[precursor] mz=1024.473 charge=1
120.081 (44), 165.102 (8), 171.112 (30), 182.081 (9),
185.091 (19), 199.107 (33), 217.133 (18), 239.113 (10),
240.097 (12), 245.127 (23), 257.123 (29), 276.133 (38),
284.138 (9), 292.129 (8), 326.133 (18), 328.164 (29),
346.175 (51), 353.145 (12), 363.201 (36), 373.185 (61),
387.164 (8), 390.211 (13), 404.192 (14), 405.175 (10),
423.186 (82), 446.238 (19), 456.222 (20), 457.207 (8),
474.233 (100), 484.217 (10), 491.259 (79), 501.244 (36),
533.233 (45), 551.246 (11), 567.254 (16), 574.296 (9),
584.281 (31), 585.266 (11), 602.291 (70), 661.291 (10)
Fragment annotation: 182.081 (y1 +Y), 326.133 (y3 +SG), 423.186 (y4 +P), 551.246 (y5 +Q), 199.107 (b2 +TP), 346.175 (b3 +F), 474.233 (b4 +Q), 602.291 (b5 +Q), 405.175 (y4-H2O), 533.233 (y5-H2O), 661.291 (y6-H2O), 456.222 (b4-H2O), 457.207 (b4-NH3), 584.281 (b5-H2O), 585.266 (b5-NH3), 171.112 (a2), 446.238 (a4), 574.296 (a5), 185.091 (int PS), 217.133 (int PF-CO), 245.127 (int PF), 257.123 (int QQ), 276.133 (int FQ), 373.185 (int PFQ), 404.192 (int FQQ), 501.244 (int PFQQ), 120.081 (imm F)
Call: TPFQQPSGY (0.99)
Backbone bonds with an ion: 6 of 8; From protein: Ubiquitin-associated protein 2-like (UBAP2L, Q14157); Position in protein: 952-960; Observed mass: 1023.466 Da; Order not fixed by the main ion series: T1-P2, S7-G8

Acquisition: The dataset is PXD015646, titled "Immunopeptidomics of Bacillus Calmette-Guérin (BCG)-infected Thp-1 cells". Sample details: organism: Homo sapiens infected with Mycobacterium bovis BCG; strain: THP-1; material: macrophage-like cells (PMA-differentiated); treatment: infection with BCG-GFP; extract: HLA class I-bound peptides (W6/32 immunoprecipitation); fraction: pooled odd HPLC fractions. The peptides went into the measurement without being digested by a protease. Measurements were performed with Orbitrap Fusion Lumos as the instrument.